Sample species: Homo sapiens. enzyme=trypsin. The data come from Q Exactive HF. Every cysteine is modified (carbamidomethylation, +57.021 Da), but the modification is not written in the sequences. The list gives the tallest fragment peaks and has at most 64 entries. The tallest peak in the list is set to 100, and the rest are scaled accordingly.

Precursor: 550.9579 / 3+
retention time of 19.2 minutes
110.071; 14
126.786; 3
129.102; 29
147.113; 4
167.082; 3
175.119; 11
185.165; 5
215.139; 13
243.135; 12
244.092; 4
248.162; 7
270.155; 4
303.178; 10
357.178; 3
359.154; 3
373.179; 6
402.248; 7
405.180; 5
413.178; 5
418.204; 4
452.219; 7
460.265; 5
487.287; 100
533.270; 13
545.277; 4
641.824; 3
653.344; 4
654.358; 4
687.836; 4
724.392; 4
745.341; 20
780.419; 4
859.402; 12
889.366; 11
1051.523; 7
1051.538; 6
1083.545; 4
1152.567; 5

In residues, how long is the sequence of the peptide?
Residue count: 14.

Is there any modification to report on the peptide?
No modification to report.

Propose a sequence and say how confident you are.
KLQETPTEANHVQR
Confidence: very high

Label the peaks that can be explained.
175.12 (y1 +R) | 303.18 (y2 +Q) | 402.25 (y3 +V) | 270.16 (y4²⁺ +H) | 653.34 (y5 +N) | 724.39 (y6 +A) | 1051.52 (y9 +PTE) | 1152.57 (y10 +T) | 418.20 (y7-H2O²⁺) | 780.42 (b7-H2O) | 545.28 (parent-NH3³⁺) | 359.15 (int(QET)) | 110.07 (H immonium)

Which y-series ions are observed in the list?
y1, y2, y3, y4, y5, y6, y9 and y10.

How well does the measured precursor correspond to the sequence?
Referenced to the computed m/z of 550.9568, the error is +2.0 ppm.

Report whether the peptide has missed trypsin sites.
1 missed, following K1.